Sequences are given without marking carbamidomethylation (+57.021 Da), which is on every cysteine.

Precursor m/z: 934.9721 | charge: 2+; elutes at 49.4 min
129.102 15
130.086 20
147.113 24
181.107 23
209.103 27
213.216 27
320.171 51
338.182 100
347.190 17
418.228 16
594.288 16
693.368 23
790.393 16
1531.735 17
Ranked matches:
1. SIHAGQVTVADGSDLAAEK - 0.90
Mods: none; Mass error: +1.1 ppm; Explained intensity: 93%; Bonds covered: 7 of 18; Precursor neutral mass: 1867.930 Da; Residues the ladder does not order: S1-H3, A4-Q6, T8-D11, G12-L15, A17-E18
Ion assignments:
129.102,y1-H2O
130.086,y1-NH3
147.113,y1
181.107,HA-CO internal
209.103,HA internal
320.171,b3-H2O
338.182,b3
347.190,y3
418.228,y4
594.288,b6
693.368,b7
790.393,y8
1531.735,y16

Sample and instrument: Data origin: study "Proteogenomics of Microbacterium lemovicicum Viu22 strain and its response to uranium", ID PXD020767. Organism(s): Microbacterium sp. LEw-1055. The sample: strain: Viu22. Protease: trypsin. Data acquired on Q Exactive HF.